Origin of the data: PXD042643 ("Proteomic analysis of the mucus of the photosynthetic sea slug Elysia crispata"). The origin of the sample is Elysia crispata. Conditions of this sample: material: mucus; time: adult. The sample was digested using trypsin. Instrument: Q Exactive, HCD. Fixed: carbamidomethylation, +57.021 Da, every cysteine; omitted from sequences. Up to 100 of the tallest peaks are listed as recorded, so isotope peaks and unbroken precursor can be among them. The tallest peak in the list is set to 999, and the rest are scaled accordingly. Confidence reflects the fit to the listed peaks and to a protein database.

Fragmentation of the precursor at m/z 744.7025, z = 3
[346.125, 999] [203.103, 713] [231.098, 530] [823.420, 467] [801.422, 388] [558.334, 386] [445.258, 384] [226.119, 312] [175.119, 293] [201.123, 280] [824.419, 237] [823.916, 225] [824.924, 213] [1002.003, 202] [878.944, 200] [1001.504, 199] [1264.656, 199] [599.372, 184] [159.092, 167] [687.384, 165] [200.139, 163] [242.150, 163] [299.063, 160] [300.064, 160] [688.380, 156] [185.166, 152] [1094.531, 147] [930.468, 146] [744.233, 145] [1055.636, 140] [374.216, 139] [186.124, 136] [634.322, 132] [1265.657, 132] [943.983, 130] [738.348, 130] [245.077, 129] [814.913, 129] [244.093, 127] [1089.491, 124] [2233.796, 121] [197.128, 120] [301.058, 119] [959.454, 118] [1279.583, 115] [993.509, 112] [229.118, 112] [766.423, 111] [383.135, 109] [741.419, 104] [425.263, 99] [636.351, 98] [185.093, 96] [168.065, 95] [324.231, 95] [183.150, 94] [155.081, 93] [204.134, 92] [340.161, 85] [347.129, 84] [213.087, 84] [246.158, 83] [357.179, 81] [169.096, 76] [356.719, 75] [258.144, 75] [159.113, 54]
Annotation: [(175.12, "y1"), (246.16, "y2"), (374.22, "y3"), (445.26, "y4"), (558.33, "y5"), (687.38, "y6"), (801.42, "y7"), (930.47, "y8"), (1279.58, "y11"), (823.42, "y14^2"), (943.98, "y16^2"), (1001.50, "y17^2"), (231.10, "b2"), (346.13, "b3"), (814.91, "y14-NH3^2"), (878.94, "y15-NH3^2"), (213.09, "b2-H2O"), (203.10, "a2"), (201.12, "internal DL-CO"), (226.12, "internal QP"), (229.12, "internal DL"), (242.15, "internal LQ"), (244.09, "internal EN"), (245.08, "internal ED"), (357.18, "internal DLQ"), (347.13, "b3 iso1"), (823.92, "y14^2 iso1"), (824.42, "y14^2 iso2"), (824.92, "y14^2 iso3"), (1002.00, "y17^2 iso1")]
Peptide call: TEDLQPIRDAYENELAQAR
Confidence in the match: 99%
Modified residues: none; Precursor mass error: +1.7 ppm; Share of listed intensity explained: 63%; Bond coverage: 12 of 18; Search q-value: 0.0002; Source protein: IF rod domain-containing protein (RRG08_050148, A0AAE1ACX6)